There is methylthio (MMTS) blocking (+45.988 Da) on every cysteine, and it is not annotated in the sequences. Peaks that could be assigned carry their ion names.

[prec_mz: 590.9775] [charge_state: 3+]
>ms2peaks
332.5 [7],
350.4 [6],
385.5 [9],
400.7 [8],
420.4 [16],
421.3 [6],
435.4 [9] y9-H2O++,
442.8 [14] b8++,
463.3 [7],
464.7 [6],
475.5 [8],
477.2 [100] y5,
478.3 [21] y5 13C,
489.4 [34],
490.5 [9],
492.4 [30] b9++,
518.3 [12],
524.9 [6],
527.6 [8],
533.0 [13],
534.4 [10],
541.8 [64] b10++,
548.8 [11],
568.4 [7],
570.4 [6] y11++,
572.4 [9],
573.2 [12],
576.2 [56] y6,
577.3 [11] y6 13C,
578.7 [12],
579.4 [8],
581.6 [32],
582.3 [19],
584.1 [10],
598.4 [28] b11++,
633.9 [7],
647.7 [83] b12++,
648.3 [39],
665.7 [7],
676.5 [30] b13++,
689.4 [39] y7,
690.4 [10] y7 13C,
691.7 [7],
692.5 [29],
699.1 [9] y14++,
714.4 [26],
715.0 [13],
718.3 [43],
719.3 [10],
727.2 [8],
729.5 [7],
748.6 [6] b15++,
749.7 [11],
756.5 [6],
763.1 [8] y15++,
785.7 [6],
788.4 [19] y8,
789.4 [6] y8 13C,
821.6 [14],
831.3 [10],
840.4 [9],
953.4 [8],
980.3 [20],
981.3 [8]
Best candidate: MDKGSIHDVVLVGGSTR (prob. 99%)
Modifications: none
Calculated monoisotopic mass: 1769.9094 Da
Share of listed intensity explained: 49%
Backbone bonds with an ion: 10 of 16
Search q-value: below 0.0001
Neutral mass: 1769.911 Da
Residues the ladder does not order: M1-D2, G4-I6, H7-D8, G14-S15, T16-R17

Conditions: The sample derives from Bemisia tabaci. Sample details: material: whole adult insects; medium: cotton seedlings. The proteins underwent trypsin digestion. Data acquired on LTQ Orbitrap Velos. Fragment tolerance: 0.5 m/z.